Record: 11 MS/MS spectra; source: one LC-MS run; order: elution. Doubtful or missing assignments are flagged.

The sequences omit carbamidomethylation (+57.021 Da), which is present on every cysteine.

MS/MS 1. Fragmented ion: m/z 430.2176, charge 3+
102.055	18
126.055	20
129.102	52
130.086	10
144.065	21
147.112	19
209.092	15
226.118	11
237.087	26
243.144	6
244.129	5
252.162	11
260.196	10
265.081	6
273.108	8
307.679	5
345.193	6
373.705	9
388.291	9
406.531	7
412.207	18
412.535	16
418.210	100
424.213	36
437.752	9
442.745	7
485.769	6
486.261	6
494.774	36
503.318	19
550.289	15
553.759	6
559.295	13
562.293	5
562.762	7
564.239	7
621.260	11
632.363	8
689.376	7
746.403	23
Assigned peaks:
147.11	y1
260.20	y2
388.29	y3
503.32	y4
252.16	y4^2
632.36	y5
689.38	y6
345.19	y6^2
746.40	y7
373.71	y7^2
437.75	y8^2
494.77	y9^2
559.30	y10^2
129.10	y1-H2O
130.09	y1-NH3
307.68	y5-H2O^2
485.77	y9-H2O^2
486.26	y9-NH3^2
550.29	y10-H2O^2
562.76	b10-H2O^2
144.07	a1
273.11	a2
424.21	precursor-H2O^3
243.14	int NK
244.13	int DK
102.06	immonium E
Proposed peptide: [Acetyl]-EENKGGEDKLK - firm
Error: +0.2 ppm
Share of listed intensity explained: 59%
Order not fixed by the main ion series: none

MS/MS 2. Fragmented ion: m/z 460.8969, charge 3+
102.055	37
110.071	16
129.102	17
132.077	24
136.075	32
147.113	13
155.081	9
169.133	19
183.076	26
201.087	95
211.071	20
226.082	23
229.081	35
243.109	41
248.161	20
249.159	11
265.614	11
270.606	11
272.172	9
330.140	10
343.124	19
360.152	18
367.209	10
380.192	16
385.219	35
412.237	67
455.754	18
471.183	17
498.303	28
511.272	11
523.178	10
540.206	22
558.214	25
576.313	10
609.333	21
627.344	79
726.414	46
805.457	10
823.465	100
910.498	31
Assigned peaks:
147.11	y1
248.16	y2
385.22	y3
498.30	y4
627.34	y5
726.41	y6
823.47	y7
412.24	y7^2
910.50	y8
455.75	y8^2
229.08	b2
343.12	b3
471.18	b4
558.21	b5
129.10	y1-H2O
367.21	y3-H2O
609.33	y5-H2O
805.46	y7-H2O
511.27	y9-NH3^2
211.07	b2-H2O
540.21	b5-H2O
201.09	a2
243.11	int NQ
330.14	int NQS
380.19	int ELH
576.31	int PVELH
102.06	immonium E
110.07	immonium H
Proposed peptide: [Acetyl]-GENQSPVELHTK - firm
Error: +0.6 ppm
Share of listed intensity explained: 81%
Order not fixed by the main ion series: G1-E2

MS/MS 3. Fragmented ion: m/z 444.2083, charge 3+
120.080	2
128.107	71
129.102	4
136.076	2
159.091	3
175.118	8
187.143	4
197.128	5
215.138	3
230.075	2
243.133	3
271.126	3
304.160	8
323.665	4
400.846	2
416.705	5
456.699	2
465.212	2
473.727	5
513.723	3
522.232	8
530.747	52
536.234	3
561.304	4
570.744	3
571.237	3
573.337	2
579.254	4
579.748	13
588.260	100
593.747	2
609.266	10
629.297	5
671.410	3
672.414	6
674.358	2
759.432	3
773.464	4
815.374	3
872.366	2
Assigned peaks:
175.12	y1
304.16	y2
323.67	y5^2
416.71	y6^2
473.73	y7^2
530.75	y8^2
588.26	y9^2
271.13	b2
629.30	y5-NH3
815.37	y6-NH3
465.21	y7-NH3^2
522.23	y8-NH3^2
579.25	y9-H2O^2
579.75	y9-NH3^2
128.11	a1
243.13	a2
230.08	int DN
159.09	immonium W
Proposed peptide: [Acetyl]-LDNNWGREER - firm
Error: -2.3 ppm
Share of listed intensity explained: 80%
Order not fixed by the main ion series: G6-E8

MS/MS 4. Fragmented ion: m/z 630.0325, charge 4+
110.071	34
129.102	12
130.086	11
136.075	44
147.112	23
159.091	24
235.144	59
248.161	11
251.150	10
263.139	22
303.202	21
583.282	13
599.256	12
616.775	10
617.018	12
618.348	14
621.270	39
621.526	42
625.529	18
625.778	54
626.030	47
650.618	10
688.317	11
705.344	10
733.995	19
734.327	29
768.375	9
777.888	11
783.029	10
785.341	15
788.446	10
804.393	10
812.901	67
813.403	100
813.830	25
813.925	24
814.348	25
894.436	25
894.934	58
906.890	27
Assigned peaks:
147.11	y1
303.20	y3
618.35	y6
583.28	y11^2
785.34	y15^2
906.89	y17^2
650.62	y18^3
688.32	y19^3
734.00	y20^3
705.34	b5
129.10	y1-H2O
130.09	y1-NH3
625.53	precursor-H2O^4
625.78	precursor-NH3^4
110.07	immonium H
159.09	immonium W
626.03	precursor-NH3^4 M+1
734.33	y20^3 M+1
Proposed peptide: [Acetyl]-QFHLHWGSSDDHGSEHTVDGVK - good
Error: -3.8 ppm
Share of listed intensity explained: 38%
Order not fixed by the main ion series: Q1-F2, W6-G7, S8-D11, H12-H16, T17-D19, G20-V21

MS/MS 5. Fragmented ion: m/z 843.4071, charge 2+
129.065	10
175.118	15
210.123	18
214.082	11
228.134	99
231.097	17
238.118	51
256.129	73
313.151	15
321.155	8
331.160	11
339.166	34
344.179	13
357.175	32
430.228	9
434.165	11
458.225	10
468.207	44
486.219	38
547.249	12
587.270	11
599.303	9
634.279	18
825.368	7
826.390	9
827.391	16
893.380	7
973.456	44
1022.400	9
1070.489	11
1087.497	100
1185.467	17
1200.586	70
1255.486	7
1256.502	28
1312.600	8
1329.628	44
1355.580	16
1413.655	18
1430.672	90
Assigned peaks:
175.12	y1
547.25	y4
634.28	y5
973.46	y8
1087.50	y9
1200.59	y10
1329.63	y11
1430.67	y12
256.13	b2
357.18	b3
486.22	b4
599.30	b5
827.39	y7-NH3
1312.60	y11-NH3
1413.66	y12-NH3
238.12	b2-H2O
339.17	b3-H2O
468.21	b4-H2O
825.37	b7-NH3
129.07	a1
228.13	a2
458.23	a4
231.10	int TE
344.18	int TEL
Proposed peptide: [Acetyl]-NVTELNEPLSNEER - good
Error: +5.5 ppm
Share of listed intensity explained: 81%
Order not fixed by the main ion series: N1-V2, E7-L9, N11-E13

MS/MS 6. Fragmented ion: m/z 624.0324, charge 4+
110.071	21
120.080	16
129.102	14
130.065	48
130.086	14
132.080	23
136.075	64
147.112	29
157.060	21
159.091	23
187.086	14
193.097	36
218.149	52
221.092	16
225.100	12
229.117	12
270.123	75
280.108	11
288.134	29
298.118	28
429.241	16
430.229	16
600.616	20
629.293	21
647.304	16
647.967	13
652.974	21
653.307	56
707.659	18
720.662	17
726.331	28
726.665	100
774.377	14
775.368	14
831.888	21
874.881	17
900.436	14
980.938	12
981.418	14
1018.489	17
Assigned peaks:
147.11	y1
218.15	y2
429.24	y4
774.38	y13^2
831.89	y14^2
600.62	y15^3
653.31	y17^3
707.66	y18^3
726.67	y19^3
129.10	y1-H2O
130.09	y1-NH3
298.12	b2-H2O
288.13	a2
193.10	int GY-CO
221.09	int GY
225.10	int SH
110.07	immonium H
120.08	immonium F
136.08	immonium Y
159.09	immonium W
Proposed peptide: EWGYASHN[Deamidated]GPDHWHELFPNAK - fair; else EWGYASHNGPDHWHELFPN[Deamidated]AK - speculative

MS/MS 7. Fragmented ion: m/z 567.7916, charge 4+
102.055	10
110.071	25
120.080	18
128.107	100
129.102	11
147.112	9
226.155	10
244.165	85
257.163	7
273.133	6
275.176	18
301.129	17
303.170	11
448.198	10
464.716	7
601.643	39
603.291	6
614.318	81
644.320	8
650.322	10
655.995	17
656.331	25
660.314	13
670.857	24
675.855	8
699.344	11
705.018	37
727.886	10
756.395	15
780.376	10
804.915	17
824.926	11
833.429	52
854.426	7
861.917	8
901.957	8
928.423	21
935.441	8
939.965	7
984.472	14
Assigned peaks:
147.11	y1
244.17	y2
614.32	y11^2
670.86	y12^2
727.89	y13^2
756.40	y14^2
804.92	y15^2
833.43	y16^2
901.96	y17^2
601.64	y17^3
656.00	y18^3
705.02	y19^3
303.17	b2
603.29	b4
660.31	b5
928.42	b8
464.72	b8^2
854.43	b15^2
129.10	y1-H2O
226.16	y2-H2O
824.93	y16-NH3^2
675.86	b12-NH3^2
939.97	b17-NH3^2
128.11	a1
275.18	a2
273.13	int YH-CO
301.13	int YH
448.20	int FYH
102.06	immonium E
110.07	immonium H
120.08	immonium F
656.33	y18^3 M+1
Proposed peptide: [Acetyl]-LFYHGPGNLGIRPDQTSEPK - firm
Error: +1.7 ppm
Share of listed intensity explained: 91%
Order not fixed by the main ion series: G10-Q15, T16-E18

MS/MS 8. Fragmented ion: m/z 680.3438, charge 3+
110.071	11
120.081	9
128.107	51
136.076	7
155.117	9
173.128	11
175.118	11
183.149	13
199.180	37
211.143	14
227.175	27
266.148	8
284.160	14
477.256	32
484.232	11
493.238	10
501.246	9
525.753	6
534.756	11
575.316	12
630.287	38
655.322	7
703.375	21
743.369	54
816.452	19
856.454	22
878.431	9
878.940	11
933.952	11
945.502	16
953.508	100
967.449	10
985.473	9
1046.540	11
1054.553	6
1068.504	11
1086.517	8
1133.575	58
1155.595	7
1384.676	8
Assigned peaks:
175.12	y1
501.25	y3
630.29	y4
743.37	y5
856.45	y6
953.51	y7
477.26	y7^2
1054.55	y8
1155.60	y9
878.43	y14^2
284.16	b2
655.32	b5
985.47	b8
493.24	b8^2
1086.52	b9
933.95	y15-NH3^2
266.15	b2-H2O
967.45	b8-H2O
484.23	b8-H2O^2
1068.50	b9-H2O
534.76	b9-H2O^2
128.11	a1
183.15	int PL-CO
211.14	int PL
110.07	immonium H
136.08	immonium Y
878.94	y14^2 M+1
Proposed peptide: [Acetyl]-LQAYHTQTTPLIEYYR - firm
Error: -3.1 ppm
Share of listed intensity explained: 67%
Order not fixed by the main ion series: L1-Q2, A3-H5, T6-Q7
Further peaks fit a co-eluting peptide: LLSTELQAELSR, 2+, precursor 680.38. Ions: b2 227.18, y5 575.32, y6 703.38, y7 816.45, y8 945.50, y9 1046.54, y10 1133.58

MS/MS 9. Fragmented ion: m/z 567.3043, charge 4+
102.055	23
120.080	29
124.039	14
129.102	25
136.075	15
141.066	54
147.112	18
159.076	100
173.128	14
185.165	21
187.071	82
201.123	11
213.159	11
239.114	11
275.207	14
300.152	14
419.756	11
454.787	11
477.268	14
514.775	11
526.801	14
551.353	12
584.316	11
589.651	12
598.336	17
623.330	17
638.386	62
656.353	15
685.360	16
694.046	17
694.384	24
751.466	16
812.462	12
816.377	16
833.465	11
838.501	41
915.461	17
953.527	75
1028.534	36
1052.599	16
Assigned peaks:
147.11	y1
275.21	y2
551.35	y4
638.39	y5
751.47	y6
838.50	y7
419.76	y7^2
953.53	y8
477.27	y8^2
1052.60	y9
526.80	y9^2
584.32	y10^2
685.36	y12^2
589.65	y15^3
623.33	y16^3
656.35	y17^3
694.05	y18^3
187.07	b2
300.15	b3
129.10	y1-H2O
159.08	a2
173.13	int VT-CO
185.17	int LV-CO
201.12	int VT
213.16	int LV
239.11	int TH
102.06	immonium E
120.08	immonium F
136.08	immonium Y
694.38	y18^3 M+1
Proposed peptide: GELVTHFLTTDVDSLSYLKK - firm
Error: -0.5 ppm
Share of listed intensity explained: 79%
Order not fixed by the main ion series: G1-E2, H6-L8, Y17-L18

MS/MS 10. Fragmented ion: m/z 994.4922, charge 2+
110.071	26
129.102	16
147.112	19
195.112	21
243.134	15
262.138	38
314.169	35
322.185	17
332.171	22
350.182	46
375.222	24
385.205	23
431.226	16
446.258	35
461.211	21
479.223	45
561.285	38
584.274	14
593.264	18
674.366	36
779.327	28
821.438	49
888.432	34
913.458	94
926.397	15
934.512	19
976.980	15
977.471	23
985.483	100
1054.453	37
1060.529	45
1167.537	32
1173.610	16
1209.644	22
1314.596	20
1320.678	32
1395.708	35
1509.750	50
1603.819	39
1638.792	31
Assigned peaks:
147.11	y1
262.14	y2
375.22	y3
446.26	y4
561.29	y5
674.37	y6
821.44	y7
934.51	y8
1209.64	y10
1395.71	y12
1509.75	y13
1638.79	y14
888.43	y15^2
350.18	b3
479.22	b4
593.26	b5
779.33	b7
926.40	b8
1054.45	b9
1167.54	b10
584.27	b10^2
1314.60	b11
129.10	y1-H2O
1320.68	y11-H2O
195.11	b2-H2O
332.17	b3-H2O
461.21	b4-H2O
322.19	a3
985.48	precursor-H2O^2
110.07	immonium H
Proposed peptide: [Acetyl]-IGHENGEFQIFLDALDK - firm
Error: +0.6 ppm
Share of listed intensity explained: 75%
Order not fixed by the main ion series: I1-G2, G6-E7

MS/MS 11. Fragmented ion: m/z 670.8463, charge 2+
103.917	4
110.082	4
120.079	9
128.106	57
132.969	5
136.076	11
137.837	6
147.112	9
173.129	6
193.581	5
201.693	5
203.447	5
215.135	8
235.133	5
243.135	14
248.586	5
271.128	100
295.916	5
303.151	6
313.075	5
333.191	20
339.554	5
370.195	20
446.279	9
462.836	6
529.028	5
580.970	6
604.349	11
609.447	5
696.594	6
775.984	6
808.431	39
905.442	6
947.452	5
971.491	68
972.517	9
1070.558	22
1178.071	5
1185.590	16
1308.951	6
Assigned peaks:
147.11	y1
333.19	y2
446.28	y3
604.35	y5
808.43	y7
971.49	y8
1070.56	y9
1185.59	y10
271.13	b2
370.20	b3
128.11	a1
243.14	a2
120.08	immonium F
136.08	immonium Y
Proposed peptide: [Acetyl]-IDVYGFSALWK - firm
Error: -2.4 ppm
Share of listed intensity explained: 73%
Order not fixed by the main ion series: G5-F6, S7-A8

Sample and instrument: The material is from Homo sapiens. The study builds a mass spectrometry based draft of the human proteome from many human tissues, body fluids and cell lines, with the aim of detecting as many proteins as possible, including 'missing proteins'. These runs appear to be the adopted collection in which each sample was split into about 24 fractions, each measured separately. The protein sample was treated with trypsin for digestion. For these spectra the fragmentation method was HCD.